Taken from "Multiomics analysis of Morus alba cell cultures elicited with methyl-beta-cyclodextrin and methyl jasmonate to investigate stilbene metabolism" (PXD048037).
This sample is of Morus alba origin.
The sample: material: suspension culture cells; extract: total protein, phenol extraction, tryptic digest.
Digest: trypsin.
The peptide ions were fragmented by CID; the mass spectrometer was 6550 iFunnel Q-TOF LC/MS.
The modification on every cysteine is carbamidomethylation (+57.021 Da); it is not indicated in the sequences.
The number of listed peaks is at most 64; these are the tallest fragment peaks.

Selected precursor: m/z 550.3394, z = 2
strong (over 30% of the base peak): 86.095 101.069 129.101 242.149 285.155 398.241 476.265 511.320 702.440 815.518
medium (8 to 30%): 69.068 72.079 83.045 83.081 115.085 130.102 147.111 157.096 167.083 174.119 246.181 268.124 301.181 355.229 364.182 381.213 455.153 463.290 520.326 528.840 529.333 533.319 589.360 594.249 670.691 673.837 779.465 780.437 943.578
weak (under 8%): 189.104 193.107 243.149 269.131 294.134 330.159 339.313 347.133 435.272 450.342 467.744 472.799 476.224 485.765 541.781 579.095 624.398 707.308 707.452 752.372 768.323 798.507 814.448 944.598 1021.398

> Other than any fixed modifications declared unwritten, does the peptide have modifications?
Yes, it carries carbamylation on the N-terminus.

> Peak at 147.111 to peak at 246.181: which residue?
A difference of 99.070 is observed; it matches valine (V), residue mass 99.068.

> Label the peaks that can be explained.
147.111,y1
246.181,y2
476.265,y4
589.360,y5
702.440,y6
815.518,y7
943.578,y8
157.096,b1
285.155,b2
398.241,b3
511.320,b4
624.398,b5
798.507,y7-NH3
463.290,y8-H2O++
268.124,b2-NH3
381.213,b3-NH3
707.452,b6-H2O
129.101,a1
242.149,int. QL
72.079,imm. V
86.095,imm. L/I
101.069,imm. Q

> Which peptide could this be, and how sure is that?
1. [Carbamyl]-IQLLLTEVK | 90%

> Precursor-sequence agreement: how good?
The expected m/z is 550.3397, making the error -0.6 ppm.

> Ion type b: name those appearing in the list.
b1, b2, b3, b4 and b5.